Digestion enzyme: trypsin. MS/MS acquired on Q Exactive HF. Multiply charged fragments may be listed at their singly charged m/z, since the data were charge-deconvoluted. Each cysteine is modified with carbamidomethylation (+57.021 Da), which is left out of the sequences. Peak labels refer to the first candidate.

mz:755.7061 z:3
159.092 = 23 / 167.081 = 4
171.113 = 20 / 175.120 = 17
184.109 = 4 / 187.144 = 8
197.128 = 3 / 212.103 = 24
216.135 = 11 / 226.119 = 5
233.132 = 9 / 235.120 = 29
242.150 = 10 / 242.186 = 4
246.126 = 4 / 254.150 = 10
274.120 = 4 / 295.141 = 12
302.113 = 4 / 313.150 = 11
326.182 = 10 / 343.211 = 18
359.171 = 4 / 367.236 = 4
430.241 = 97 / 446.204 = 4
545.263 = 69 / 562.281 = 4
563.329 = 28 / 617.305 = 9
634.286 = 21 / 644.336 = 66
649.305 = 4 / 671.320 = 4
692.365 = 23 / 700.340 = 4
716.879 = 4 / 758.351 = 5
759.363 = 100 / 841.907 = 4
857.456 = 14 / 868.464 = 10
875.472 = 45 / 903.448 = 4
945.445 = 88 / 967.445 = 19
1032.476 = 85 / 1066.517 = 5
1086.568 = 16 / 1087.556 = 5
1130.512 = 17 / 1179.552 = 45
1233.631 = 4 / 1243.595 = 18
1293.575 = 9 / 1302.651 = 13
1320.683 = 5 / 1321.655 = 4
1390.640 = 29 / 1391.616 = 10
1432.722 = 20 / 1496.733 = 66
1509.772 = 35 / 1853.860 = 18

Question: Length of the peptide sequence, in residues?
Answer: Number of residues: 20.

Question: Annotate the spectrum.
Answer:
159.09	immonium W
175.12	y(1)
184.11	internal-PN-CO
212.10	internal-PN
216.14	internal-SK
226.12	internal-QP
235.12	internal-PH
246.13	internal-SW-CO
274.12	internal-SW
295.14	internal-PSQ-H2O
302.11	internal-WD
313.15	internal-PSQ
326.18	y(3)-NH3
343.21	y(3)
359.17	internal-PNF
430.24	y(4)
446.20	internal-PNFS
545.26	y(5)
563.33	b(5)
644.34	y(6)
671.32	internal-PSQPNF
759.36	y(7)
857.46	b(8)-H2O
875.47	b(8)
945.45	y(8)
1032.48	y(9)
1086.57	b(10)
1179.55	y(10)
1233.63	b(11)
1293.58	y(11)
1302.65	b(12)-H2O
1320.68	b(12)
1390.64	y(12)

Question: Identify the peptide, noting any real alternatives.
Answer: LSKPHPSQPNFSWDVDSPAR (prob. 99%)